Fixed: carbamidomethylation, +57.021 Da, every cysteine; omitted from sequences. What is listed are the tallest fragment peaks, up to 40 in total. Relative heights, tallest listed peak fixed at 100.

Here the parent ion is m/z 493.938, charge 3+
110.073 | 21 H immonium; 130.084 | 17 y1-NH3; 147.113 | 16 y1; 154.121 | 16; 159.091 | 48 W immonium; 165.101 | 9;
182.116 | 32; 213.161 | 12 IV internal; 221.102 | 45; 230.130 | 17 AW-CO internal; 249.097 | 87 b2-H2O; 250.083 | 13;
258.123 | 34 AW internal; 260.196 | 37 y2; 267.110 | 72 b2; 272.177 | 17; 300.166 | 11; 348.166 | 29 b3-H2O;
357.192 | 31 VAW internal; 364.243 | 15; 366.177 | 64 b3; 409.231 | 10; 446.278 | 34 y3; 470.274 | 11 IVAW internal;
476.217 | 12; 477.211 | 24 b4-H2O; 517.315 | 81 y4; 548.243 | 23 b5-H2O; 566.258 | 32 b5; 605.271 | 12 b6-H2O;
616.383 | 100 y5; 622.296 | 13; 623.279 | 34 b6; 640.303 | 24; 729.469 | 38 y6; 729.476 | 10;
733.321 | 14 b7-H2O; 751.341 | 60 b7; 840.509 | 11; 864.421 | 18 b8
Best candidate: EHVEAGQIVAWLK
Conf.: 0.99
Other contenders: none found
Modified residues: none
Molecular formula: C68H106N18O19
Monoisotopic mass: 1478.7882 Da
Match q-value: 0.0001
Neutral mass: 1478.792 Da

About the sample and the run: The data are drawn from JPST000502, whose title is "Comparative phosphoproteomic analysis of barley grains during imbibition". The study asks how after-ripening, which reduces grain dormancy, changes phosphosignaling in barley embryos during water imbibition. Freshly harvested and after-ripened half-grains were imbibed for 0, 1, 3 and 10 h, and the phosphoproteomes of the dissected embryos were compared. Conditions of this sample: organism: Hordeum vulgare; strain: Golden Promise; material: embryo; extract: phosphopeptide enrichment (HAMMOC, titania). enzyme=trypsin. Analysis was carried out on TripleTOF 5600.